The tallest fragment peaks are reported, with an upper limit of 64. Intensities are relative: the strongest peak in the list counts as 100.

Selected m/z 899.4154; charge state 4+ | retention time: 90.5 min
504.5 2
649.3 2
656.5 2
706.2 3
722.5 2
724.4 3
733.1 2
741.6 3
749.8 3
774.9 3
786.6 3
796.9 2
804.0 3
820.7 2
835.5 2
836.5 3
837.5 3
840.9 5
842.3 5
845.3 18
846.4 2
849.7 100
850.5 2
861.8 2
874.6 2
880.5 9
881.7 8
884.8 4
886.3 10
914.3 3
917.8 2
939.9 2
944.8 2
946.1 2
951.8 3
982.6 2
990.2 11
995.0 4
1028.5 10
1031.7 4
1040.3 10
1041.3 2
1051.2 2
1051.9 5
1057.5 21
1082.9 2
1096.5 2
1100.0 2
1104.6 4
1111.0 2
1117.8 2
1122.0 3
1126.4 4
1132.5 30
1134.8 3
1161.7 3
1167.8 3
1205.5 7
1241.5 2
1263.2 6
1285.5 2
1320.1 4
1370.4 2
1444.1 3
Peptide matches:
1) QAPQSDDLTNDSNEDEIEQSLKEPVTYKEDR selected as M+1: moderate
2) QAPQSDDLTNDSN[+0.9840]EDEIEQSLKEPVTYKEDR: very weak
Source protein: Lysostaphin resistance protein A (lyrA, A0A0H3KA40) | Protein positions: 365-395
Annotation, taking the likeliest candidate: 982.6 = y16 2+ | 1040.3 = y17 2+ | 1104.6 = y18 2+ | 1161.7 = y19 2+ | 1370.4 = y23 2+ | 1028.5 = y26 3+ | 1057.5 = y27 3+ | 1132.5 = y29 3+ | 880.5 = b16 2+ or y22 3+ | 990.2 = y25 3+ or y8-NH3

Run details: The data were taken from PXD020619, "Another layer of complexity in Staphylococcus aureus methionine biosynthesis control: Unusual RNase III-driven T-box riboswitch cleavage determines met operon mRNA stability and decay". The sample under study is from Staphylococcus aureus subsp. aureus str. Newman. The protease used was trypsin. The technique used to fragment the peptides was CID. Fragments were measured at unit resolution, so match them within 0.5 m/z.